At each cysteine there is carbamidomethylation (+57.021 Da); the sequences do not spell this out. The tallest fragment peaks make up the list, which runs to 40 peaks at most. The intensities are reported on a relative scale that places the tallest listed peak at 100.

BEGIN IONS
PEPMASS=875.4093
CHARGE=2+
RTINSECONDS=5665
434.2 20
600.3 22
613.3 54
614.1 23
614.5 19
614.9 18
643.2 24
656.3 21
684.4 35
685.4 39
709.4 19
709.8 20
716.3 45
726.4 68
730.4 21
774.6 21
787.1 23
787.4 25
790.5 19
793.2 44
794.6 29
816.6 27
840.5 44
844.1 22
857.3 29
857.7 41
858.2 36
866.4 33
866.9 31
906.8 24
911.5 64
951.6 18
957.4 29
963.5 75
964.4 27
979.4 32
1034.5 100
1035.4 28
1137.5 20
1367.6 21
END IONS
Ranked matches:
* ASDVDDIAGIDMIEASK, 0.90
Precursor mass error: -5.6 ppm
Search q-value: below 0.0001
Organism: Prymnesium parvum
Fragment matches:
  434.2 y4
  793.2 y7
  963.5 y9
  1034.5 y10
  716.3 b7
  787.4 b8
  957.4 b10
  866.4 p-18^2
  964.4 y9+i
  1035.4 y10+i

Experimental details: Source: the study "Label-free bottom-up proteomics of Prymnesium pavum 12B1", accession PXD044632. Sample source (organism): Prymnesium parvum. Recorded for this sample: strain: 12B1; material: lyophilized cell pellet; extract: tryptic peptides (urea/SDS lysate). Cleaved with trypsin. MS/MS on Orbitrap Fusion, fragmentation by CID. The fragment scans are low resolution (about ±0.5 m/z).